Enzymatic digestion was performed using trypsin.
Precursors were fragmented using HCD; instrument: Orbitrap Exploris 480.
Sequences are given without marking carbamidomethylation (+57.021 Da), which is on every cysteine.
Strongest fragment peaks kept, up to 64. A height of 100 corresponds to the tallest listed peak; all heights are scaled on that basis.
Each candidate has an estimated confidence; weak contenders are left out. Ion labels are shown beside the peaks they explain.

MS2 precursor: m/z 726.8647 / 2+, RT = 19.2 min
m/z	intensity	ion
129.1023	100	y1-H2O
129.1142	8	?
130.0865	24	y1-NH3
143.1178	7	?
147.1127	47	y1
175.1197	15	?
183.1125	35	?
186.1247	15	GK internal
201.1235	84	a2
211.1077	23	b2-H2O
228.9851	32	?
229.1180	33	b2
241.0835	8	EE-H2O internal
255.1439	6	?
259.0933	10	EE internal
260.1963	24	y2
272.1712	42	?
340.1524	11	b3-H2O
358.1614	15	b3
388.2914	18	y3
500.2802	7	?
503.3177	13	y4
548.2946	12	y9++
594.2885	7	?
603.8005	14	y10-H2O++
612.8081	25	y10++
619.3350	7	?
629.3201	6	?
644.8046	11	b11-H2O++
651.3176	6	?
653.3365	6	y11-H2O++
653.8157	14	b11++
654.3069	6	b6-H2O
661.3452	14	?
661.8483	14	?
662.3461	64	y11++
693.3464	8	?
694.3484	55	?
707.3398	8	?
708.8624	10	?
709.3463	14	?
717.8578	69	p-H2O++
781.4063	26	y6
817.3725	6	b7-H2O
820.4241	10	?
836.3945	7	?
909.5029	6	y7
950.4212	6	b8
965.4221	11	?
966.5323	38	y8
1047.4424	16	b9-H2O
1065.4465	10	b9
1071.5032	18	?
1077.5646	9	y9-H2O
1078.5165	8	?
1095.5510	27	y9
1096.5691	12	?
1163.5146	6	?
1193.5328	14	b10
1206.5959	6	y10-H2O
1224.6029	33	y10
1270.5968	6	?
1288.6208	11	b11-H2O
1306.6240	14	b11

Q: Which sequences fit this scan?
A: EVEEGKYDDKIK
Probability: 99%